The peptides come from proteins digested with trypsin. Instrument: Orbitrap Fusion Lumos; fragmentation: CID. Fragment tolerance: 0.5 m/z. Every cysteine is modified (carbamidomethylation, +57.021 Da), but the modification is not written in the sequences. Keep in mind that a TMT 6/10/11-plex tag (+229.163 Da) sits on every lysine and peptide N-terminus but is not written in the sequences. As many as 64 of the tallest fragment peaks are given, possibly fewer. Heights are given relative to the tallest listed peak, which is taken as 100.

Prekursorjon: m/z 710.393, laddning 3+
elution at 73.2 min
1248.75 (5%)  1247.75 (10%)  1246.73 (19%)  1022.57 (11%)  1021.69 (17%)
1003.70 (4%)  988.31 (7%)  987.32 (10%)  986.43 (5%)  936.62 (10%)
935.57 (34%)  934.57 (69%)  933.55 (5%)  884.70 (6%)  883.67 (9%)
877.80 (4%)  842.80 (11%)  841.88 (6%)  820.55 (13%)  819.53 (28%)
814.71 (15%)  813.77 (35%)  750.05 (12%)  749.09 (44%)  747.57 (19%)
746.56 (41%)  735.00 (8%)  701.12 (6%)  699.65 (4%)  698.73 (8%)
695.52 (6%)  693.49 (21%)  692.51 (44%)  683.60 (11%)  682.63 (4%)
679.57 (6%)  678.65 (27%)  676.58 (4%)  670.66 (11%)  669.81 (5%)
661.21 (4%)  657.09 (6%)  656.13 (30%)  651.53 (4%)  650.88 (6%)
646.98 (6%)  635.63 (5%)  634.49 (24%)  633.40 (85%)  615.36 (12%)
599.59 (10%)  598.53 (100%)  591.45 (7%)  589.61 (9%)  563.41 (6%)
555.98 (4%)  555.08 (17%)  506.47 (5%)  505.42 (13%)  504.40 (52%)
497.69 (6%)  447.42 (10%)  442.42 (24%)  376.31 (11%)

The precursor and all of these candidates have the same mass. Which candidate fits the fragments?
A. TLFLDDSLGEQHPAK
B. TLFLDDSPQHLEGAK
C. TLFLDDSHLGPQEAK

Final answer: B, TLFLDDSPQHLEGAK.

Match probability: 0.99
Fragment ions:
598.53,y9++
633.40,y4+
934.57,b6+
504.40,y3+
749.09,b11++
692.51,b10++
746.56,y5+
813.77,b12++
935.57,b6+ isotope
656.13,y10++
819.53,b5+
442.42,y6++
634.49,y4+ isotope
747.57,y5+ isotope
1246.73,b9+
555.08,y8++
1021.69,b7+
820.55,b5+ isotope
505.42,y3+ isotope
376.31,y1+
1022.57,b7+ isotope
683.60,b10-H2O++
447.42,y2+
1247.75,b9+ isotope
883.67,y6+
589.61,y9-H2O++
591.45,b3+
884.70,y6+ isotope
563.41,a3+
646.98,y10-H2O++
877.80,b14++